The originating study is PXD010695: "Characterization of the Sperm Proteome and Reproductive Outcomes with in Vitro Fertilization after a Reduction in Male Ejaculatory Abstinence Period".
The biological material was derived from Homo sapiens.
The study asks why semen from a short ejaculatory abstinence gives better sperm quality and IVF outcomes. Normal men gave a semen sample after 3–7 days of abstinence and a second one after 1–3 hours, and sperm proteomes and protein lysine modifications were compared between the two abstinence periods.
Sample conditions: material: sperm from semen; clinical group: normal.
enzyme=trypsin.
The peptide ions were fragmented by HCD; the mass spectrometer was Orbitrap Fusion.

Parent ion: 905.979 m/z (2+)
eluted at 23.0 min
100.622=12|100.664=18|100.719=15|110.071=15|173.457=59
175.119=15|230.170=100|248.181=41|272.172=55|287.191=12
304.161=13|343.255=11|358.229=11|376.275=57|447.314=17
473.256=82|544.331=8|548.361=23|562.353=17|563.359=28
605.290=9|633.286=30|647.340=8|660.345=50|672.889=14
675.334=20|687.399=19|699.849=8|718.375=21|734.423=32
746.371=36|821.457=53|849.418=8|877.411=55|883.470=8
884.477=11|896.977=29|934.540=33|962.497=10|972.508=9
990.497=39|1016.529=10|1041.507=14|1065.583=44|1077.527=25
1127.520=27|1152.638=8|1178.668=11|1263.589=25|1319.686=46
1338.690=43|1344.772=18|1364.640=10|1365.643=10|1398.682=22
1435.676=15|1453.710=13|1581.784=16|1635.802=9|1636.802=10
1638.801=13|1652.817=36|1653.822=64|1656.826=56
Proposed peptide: (tmt)-GADC(cam)IMLSGETAK(tmt), very high, 99%
Explained intensity: 51% | Bonds covered: 11 of 12 | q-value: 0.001 | Termini: one end was not made by the enzyme | Order taken from the database: G9-E10
Matched peaks:
mz,ion
230.170,whole tag
287.191,b(1)
358.229,b(2)
376.275,y(1)
447.314,y(2)
473.256,b(3)
548.361,y(3)
605.290,a(4)
633.286,b(4)
718.375,a(5)
734.423,y(5)
746.371,b(5)
821.457,y(6)
849.418,a(6)
877.411,b(6)
896.977,prec-H2O++
934.540,y(7)
962.497,a(7)
990.497,b(7)
1065.583,y(8)
1077.527,b(8)
1178.668,y(9)
1263.589,b(10)
1338.690,y(10)
1364.640,b(11)
1365.643,b(11) M+1
1435.676,b(12)